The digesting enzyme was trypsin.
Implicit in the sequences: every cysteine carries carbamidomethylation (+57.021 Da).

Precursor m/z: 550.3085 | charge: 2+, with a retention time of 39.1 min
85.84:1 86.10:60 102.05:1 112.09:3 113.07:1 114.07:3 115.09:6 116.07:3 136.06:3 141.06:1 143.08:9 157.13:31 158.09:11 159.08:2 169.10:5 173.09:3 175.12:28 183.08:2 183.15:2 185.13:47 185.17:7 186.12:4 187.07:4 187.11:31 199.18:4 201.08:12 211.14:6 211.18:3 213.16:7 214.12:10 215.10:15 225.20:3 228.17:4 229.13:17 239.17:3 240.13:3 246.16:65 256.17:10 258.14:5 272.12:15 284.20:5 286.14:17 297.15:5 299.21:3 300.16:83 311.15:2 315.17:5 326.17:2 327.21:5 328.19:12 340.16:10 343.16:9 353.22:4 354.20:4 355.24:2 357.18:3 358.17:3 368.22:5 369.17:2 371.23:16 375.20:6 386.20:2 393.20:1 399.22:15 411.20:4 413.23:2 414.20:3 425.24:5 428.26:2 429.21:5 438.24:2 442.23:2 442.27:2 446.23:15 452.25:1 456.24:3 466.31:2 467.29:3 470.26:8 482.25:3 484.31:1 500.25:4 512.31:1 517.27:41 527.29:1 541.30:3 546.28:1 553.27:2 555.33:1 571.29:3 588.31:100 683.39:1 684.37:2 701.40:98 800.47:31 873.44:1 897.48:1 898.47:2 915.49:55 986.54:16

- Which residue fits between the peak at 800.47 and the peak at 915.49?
  The separation is 115.02, consistent with aspartate (D) at residue mass 115.03.

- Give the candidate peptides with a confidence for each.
  LADVLAAAEAR
Confidence: confident

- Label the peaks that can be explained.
  175.12	y1 +R
246.16	y2 +A
375.20	y3 +E
446.23	y4 +A
517.27	y5 +A
588.31	y6 +A
701.40	y7 +L
800.47	y8 +V
915.49	y9 +D
986.54	y10 +A
185.13	b2 +LA
300.16	b3 +D
399.22	b4 +V
512.31	b5 +L
158.09	y1-NH3
229.13	y2-NH3
357.18	y3-H2O
358.17	y3-NH3
429.21	y4-NH3
500.25	y5-NH3
571.29	y6-NH3
286.14	y6-NH3++
683.39	y7-H2O
684.37	y7-NH3
897.48	y9-H2O
898.47	y9-NH3
157.13	a2
371.23	a4
484.31	a5
541.30	prec-H2O++
115.09	internal-AA-CO
143.08	internal-AA
159.08	internal-AD-CO
173.09	internal-AE-CO
183.08	internal-AE-H2O
185.17	internal-VL-CO
187.07	internal-AD
187.11	internal-DV-CO
201.08	internal-AE
213.16	internal-VL
214.12	internal-AAA
215.10	internal-DV
256.17	internal-LAA
272.12	internal-AAE
284.20	internal-VLA
327.21	internal-LAAA
328.19	internal-DVL
343.16	internal-AAAE
355.24	internal-VLAA
86.10	immonium L/I
102.05	immonium E
112.09	immonium R-NH3

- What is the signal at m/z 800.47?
  The annotation at m/z 800.47 is y8, which stands for the last 8 residues (VLAAAEAR), charge 1+.

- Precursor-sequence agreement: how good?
  Error in ppm: -0.8 (calculated m/z 550.3089).

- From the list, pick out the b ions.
  b2, b3, b4 and b5.